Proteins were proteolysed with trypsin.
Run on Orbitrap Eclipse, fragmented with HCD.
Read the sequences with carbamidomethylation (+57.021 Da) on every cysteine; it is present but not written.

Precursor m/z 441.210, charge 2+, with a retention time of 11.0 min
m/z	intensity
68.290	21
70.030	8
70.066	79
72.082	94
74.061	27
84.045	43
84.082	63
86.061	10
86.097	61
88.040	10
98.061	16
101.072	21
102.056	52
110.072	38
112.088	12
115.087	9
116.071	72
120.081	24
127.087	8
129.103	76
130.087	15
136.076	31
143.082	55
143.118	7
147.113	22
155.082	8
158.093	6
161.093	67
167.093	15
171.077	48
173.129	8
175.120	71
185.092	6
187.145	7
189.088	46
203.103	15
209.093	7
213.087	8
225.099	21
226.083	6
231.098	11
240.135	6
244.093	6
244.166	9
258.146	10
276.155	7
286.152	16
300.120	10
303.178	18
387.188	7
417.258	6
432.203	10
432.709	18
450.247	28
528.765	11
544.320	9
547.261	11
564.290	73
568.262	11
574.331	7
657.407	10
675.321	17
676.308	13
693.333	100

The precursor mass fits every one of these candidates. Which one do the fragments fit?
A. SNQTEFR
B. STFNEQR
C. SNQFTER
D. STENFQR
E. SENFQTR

D, namely STENFQR. Ion matches (b and y): 1 for A, 4 for B, 1 for C, 6 for D and 2 for E.

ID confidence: 0.99
Interpreted peaks:
m/z 74.06: immonium T
m/z 84.05: immonium E-H2O
m/z 101.07: immonium Q
m/z 102.06: immonium E
m/z 112.09: immonium R-NH3
m/z 120.08: immonium F
m/z 158.09: y1-NH3+
m/z 161.09: a2+
m/z 171.08: b2-H2O+
m/z 175.12: y1+
m/z 189.09: b2+
m/z 286.15: y2-NH3+
m/z 300.12: b3-H2O+
m/z 303.18: y2+
m/z 432.20: precursor-H2O++
m/z 450.25: y3+
m/z 547.26: y4-NH3+
m/z 564.29: y4+
m/z 675.32: y5-H2O+
m/z 676.31: y5-NH3+
m/z 693.33: y5+